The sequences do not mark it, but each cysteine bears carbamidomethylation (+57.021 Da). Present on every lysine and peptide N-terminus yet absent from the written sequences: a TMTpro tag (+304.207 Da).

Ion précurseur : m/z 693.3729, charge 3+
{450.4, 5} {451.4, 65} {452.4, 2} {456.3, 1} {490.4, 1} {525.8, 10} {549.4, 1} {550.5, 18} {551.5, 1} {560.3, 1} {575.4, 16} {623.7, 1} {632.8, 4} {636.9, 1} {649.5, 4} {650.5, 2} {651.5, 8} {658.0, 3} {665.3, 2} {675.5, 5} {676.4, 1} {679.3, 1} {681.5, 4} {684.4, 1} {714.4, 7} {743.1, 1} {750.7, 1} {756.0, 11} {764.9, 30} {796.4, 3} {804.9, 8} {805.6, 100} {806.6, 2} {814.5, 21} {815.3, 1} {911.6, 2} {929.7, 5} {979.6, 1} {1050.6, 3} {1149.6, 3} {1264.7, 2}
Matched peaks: 451.4 (y1), 452.4 (y1 iso1), 525.8 (b7^2), 550.5 (y2 or y7^2), 575.4 (b8^2), 632.8 (b9^2), 649.5 (b3), 650.5 (b3 iso1), 651.5 (y3), 714.4 (b10^2), 756.0 (b11-H2O^2), 764.9 (b11^2), 805.6 (b12-H2O^2), 814.5 (y4 or b12^2), 929.7 (y5), 1050.6 (b7), 1149.6 (b8), 1264.7 (b9)
Suggested sequence: CLANTDAVDYTVK (high, 99%)
Modifications: only the fixed ones; Chemical formula: C78[13C]14H150N18[15N]4O29S; Share of listed intensity explained: 86%; Source protein: Protein-lysine 6-oxidase (DEJ46_37965, A0A5P2B4V0); Residues: 470-482; Organism: Streptomyces venezuelae; Peptide ends: one end was not made by the enzyme; Residues whose order the peaks leave open: C1-A3, N4-A7

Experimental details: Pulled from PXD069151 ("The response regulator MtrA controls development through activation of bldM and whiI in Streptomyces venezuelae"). The sample was obtained from Streptomyces venezuelae. Conditions of this sample: strain: NRRL B-65442; material: mycelium from agar colonies; time: 5 days; mixed channels: wild type and mtrA deletion, each on MYM agar and R2YE agar; genome: NZ_CP018074.1. Protease for the digest: trypsin. Instrument = Orbitrap Eclipse; fragmentation = CID. Low-resolution MS/MS; allow 0.5 m/z on fragment masses.